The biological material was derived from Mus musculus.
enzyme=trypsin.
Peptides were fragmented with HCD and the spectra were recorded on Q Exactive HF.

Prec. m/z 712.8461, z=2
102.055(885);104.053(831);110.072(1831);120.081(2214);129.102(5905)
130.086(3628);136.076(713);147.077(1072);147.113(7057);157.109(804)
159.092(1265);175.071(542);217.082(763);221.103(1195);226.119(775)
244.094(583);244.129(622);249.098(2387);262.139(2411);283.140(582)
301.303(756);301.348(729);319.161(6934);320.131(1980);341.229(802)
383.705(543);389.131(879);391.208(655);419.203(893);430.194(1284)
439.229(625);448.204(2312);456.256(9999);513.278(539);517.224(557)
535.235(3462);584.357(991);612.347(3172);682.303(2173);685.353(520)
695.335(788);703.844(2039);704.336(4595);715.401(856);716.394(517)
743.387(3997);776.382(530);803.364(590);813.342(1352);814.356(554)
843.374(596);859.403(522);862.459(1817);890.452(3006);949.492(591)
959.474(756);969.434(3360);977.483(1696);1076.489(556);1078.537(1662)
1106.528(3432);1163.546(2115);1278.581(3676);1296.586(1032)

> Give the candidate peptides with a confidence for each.
RAIDGVMFSEGDK
Posterior probability: 99%

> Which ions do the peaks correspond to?
102.055: imm(E) | 104.053: imm(M) | 120.081: imm(F) | 129.102: y1-H2O | 130.086: y1-NH3 | 147.113: y1 | 217.082: SE internal | 244.129: y2-H2O | 262.139: y2 | 319.161: y3 | 341.229: b3 | 389.131: SEGD internal | 430.194: y4-H2O | 439.229: b4-NH3 | 448.204: y4 | 456.256: b4 | 513.278: b5 | 517.224: y5-H2O | 535.235: y5 | 612.347: b6 | 682.303: y6 | 703.844: p-H2O²⁺ | 704.336: p-NH3²⁺ | 743.387: b7 | 813.342: y7 | 862.459: a8 | 890.452: b8 | 949.492: a9 | 959.474: b9-H2O | 969.434: y9 | 977.483: b9 | 1078.537: a10 | 1106.528: b10 | 1163.546: b11 | 1278.581: b12